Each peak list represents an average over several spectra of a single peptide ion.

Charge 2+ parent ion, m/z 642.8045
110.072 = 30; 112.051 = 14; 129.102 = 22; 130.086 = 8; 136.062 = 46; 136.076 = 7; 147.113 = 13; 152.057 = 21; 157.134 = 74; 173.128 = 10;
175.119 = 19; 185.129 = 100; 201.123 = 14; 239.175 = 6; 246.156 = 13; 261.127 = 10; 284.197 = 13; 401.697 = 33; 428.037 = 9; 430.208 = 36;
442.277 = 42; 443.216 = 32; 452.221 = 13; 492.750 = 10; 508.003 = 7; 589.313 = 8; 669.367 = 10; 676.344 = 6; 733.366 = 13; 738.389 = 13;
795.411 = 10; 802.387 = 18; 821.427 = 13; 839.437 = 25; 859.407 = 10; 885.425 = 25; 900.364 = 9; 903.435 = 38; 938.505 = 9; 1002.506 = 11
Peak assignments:
ion	m/z
a2	157.134
VT-CO internal	173.128
y1	175.119
b2	185.129
VT internal	201.123
y2	246.156
b3	284.197
y8-H3PO4 2+	401.697
y4	442.277
y9-H3PO4 2+	452.221
y5	589.313
y7-CH4SO	669.367
y6	676.344
y7	733.366
y8-H3PO4	802.387
y8	900.364
y9-H3PO4	903.435
y10-H3PO4	1002.506
First choice: AIVTS[Phospho]GSM[Oxidation]PVAR, probability 0.99
Calculated monoisotopic mass: 1283.5945 Da | Backbone bonds with an ion: 9 of 11 | Organism: Escherichia coli | Stretches of unproven order: A1-I2, P9-V10

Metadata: Species of origin: Escherichia coli. MS2 fragmentation method: HCD.